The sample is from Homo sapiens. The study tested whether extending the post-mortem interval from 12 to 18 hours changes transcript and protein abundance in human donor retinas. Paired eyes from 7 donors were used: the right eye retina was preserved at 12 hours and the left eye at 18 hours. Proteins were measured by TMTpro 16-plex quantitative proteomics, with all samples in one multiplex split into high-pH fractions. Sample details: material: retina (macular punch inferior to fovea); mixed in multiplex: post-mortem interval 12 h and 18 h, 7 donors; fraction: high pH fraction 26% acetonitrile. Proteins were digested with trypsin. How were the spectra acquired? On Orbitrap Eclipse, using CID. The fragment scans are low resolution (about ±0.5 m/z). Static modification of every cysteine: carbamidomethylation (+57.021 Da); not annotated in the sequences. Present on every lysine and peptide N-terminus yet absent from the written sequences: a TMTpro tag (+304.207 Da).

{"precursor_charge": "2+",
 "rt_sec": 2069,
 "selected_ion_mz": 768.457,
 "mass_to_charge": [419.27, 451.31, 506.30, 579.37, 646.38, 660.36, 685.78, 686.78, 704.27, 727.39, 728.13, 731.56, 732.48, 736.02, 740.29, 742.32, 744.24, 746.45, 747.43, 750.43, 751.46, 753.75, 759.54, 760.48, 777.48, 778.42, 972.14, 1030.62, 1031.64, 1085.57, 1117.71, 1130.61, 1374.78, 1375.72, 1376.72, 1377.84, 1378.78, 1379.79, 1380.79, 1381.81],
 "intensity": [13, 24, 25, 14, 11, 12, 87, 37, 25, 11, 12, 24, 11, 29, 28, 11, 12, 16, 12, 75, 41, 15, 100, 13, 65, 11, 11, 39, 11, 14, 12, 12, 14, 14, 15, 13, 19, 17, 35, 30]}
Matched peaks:
m/z 451.31: y1
m/z 579.37: y3
m/z 777.48: y5
m/z 1030.62: y8
m/z 1117.71: y9
m/z 419.27: b1
m/z 506.30: b2
m/z 660.36: b4
m/z 1085.57: b9
m/z 742.32: b5-NH3
m/z 759.54: precursor-H2O^2
m/z 778.42: y5+i
m/z 1031.64: y8+i
What it could be:
  NSPGVPTGAK [very strong, 99%]
Molecular formula: C55[13C]14H116N14[15N]4O20; Explained intensity: 36%; Bonds covered: 6 of 9; Residues whose order the peaks leave open: P3-G4, P6-T7, G8-A9